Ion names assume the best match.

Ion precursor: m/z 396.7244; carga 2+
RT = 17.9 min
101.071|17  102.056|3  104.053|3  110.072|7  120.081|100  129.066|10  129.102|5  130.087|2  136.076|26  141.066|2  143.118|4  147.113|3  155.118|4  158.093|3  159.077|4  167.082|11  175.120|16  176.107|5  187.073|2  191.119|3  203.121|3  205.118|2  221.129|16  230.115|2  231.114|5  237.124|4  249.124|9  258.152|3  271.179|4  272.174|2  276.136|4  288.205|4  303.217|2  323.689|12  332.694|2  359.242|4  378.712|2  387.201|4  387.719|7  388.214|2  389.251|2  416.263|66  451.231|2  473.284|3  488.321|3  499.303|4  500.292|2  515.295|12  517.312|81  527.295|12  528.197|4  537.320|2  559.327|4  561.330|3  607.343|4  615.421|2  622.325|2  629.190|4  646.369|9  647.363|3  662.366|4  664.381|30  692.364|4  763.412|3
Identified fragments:
101.071: a2
120.081: immonium F
129.066: b2
141.066: internal TG-18
158.093: y1-17
159.077: internal TG
175.120: y1
221.129: internal FT-28
230.115: internal TGA
231.114: internal FT-18
249.124: internal FT
271.179: y2-17
276.136: b3
288.205: y2
323.689: y6-18^2+
332.694: y6^2+
359.242: y3
387.719: precursor-18^2+
388.214: precursor-17^2+
416.263: y4
499.303: y5-18
517.312: y5
646.369: y6-18
664.381: y6
ID: GAFTGALR
P(correct): 98%
PTMs: none
Mass error: +6.6 ppm
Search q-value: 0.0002
Measured neutral mass: 791.434 Da

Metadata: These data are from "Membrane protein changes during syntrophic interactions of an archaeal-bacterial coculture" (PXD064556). The study covers Nitratidesulfovibrio vulgaris str. Hildenborough and Methanococcus maripaludis S2. Enzymatic digestion was performed using trypsin. Instrument used: Orbitrap Exploris 480. Fragmentation used: HCD.